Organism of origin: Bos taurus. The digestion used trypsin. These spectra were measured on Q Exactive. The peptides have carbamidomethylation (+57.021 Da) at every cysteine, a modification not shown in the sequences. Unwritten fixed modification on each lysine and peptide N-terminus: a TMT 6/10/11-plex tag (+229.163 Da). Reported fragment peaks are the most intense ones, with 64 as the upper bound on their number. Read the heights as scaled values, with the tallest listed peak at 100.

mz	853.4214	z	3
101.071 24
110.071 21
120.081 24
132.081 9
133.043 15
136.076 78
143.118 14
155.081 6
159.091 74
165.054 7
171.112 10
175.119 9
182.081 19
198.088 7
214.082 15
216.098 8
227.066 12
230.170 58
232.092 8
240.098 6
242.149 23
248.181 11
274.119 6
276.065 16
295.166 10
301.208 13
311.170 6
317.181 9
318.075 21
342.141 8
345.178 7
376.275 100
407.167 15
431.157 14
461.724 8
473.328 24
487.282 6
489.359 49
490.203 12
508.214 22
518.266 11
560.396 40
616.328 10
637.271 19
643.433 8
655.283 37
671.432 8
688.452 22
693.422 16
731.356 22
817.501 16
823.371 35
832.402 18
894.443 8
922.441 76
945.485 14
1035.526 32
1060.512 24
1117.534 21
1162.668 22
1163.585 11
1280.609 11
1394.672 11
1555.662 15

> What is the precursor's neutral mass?
That works out to 2557.242 Da: (m/z − 1.00728) × 3.

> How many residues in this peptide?
Residues: 17.

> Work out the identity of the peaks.
immonium Q = 101.071; immonium C(cam) = 133.043; immonium Y = 136.076; immonium W = 159.091; whole tag = 230.170; internal-CD = 276.065; b1+ = 301.208; y1+ = 376.275; internal-WED = 431.157; b2+ = 487.282; y2+ = 489.359; y3+ = 560.396; b3+ = 616.328; y4-NH3+ = 671.432; y4+ = 688.452; b4+ = 731.356; y5+ = 817.501; b5+ = 832.402; b6+ = 945.485; b7+ = 1060.512; b8+ = 1117.534; b9+ = 1280.609; b11+ = 1555.662

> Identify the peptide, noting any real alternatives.
#1 AWEDTLDGYCDWEQAIK | 90%

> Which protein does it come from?
Extracellular matrix protein 1 (ECM1, A0ABI0P3X9), residues 395 to 411.

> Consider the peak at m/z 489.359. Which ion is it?
The peak at m/z 489.359 belongs to y2+, i.e. the last 2 residues (IK), charge 1+.

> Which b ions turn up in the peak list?
b1, b2, b3, b4, b5, b6, b7, b8, b9 and b11.